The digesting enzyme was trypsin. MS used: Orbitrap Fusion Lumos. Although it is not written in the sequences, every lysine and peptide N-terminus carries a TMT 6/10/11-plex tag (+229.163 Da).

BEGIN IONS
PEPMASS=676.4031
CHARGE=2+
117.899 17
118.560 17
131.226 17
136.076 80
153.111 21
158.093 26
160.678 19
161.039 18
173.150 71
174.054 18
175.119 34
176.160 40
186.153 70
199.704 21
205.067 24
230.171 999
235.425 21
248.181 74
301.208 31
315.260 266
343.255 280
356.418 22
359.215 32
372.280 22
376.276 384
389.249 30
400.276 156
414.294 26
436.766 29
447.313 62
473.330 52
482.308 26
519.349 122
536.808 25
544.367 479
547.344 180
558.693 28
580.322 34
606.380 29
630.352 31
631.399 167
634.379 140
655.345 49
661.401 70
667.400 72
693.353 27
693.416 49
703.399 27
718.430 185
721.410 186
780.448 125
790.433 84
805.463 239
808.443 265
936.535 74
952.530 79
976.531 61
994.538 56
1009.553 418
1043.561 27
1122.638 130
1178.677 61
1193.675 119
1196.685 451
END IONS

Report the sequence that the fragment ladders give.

The precursor at m/z 676.4031 with charge 2+ has a neutral mass of 1350.792 Da.

y ions, from the C-terminus, starting at water plus a proton (19.018):
y1 376.276: +357.258 = K(+229.16)
y2 447.313: +71.037 = A
y3 544.367: +97.054 = P
y4 631.399: +87.032 = S
y5 718.430: +87.031 = S
y6 805.463: +87.033 = S
y7 952.530: +147.067 = F
y8 1009.553: +57.023 = G
What remains between the final y ion and the whole peptide (MH+)? 342.25 = L/I with the terminal +229.16

From a start of one proton (1.007), the b ions read from the N-terminal end:
b1 343.255: +342.248 = L/I with the terminal +229.16
b2 400.276: +57.021 = G
b3 547.344: +147.068 = F
b4 634.379: +87.035 = S
b5 721.410: +87.031 = S
b6 808.443: +87.033 = S
b8 976.531: +168.088 = possibly A + P
How far from the last b ion to MH+ minus water? 357.26 = K(+229.16)

With a calculated mass of 1350.791 Da, LGFSSSPAK is the matched peptide. The steps do not tell L from I, so the letters chosen there are not shown by the ladders.

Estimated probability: 99%
Assigned peaks:
cleaved tag	230.171
a1+	315.260
b1+	343.255
a2+	372.280
y1+	376.276
b2+	400.276
y2+	447.313
a3+	519.349
y3+	544.367
b3+	547.344
a4+	606.380
y4+	631.399
b4+	634.379
precursor-H2O++	667.400
a5+	693.416
b5-H2O+	703.399
y5+	718.430
b5+	721.410
a6+	780.448
b6-H2O+	790.433
y6+	805.463
b6+	808.443
y7+	952.530
b8+	976.531
y8+	1009.553